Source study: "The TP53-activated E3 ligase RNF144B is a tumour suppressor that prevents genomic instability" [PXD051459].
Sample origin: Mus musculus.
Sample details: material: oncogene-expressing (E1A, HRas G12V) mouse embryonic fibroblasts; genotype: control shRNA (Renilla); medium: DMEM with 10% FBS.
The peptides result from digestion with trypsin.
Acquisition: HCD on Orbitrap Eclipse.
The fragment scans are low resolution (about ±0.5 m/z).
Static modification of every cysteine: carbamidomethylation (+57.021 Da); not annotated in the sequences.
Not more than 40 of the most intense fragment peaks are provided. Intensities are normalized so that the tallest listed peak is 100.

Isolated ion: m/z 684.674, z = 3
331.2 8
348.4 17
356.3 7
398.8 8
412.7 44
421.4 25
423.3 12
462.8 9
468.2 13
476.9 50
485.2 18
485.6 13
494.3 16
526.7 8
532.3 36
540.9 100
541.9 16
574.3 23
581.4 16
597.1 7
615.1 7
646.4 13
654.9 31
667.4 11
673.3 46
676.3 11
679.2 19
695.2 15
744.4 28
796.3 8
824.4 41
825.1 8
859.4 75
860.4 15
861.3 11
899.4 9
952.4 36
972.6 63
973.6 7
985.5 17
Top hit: REHASNEQQLDAVNEAIK, probability 0.99
Molecular formula: C84H138N28O32
Theoretical neutral mass: 2051.0032 Da
Share of listed intensity explained: 72%
Bonds covered: 11 of 17
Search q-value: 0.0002
Protein: Structural maintenance of chromosomes protein 2 (Smc2, Q8CG48)
Observed mass: 2051.000 Da
Interpreted peaks:
331.2  y3
348.4  b6++
398.8  b10+++
412.7  b7++
423.3  b3
476.9  b8++
494.3  b4
540.9  b9++
574.3  y5
597.1  b10++
615.1  y11++
654.9  b11++
673.3  y6
695.2  b6
744.4  y7
796.3  a7
824.4  b7
859.4  y8
860.4  y8 isotope
952.4  b8
972.6  y9
973.6  y9 isotope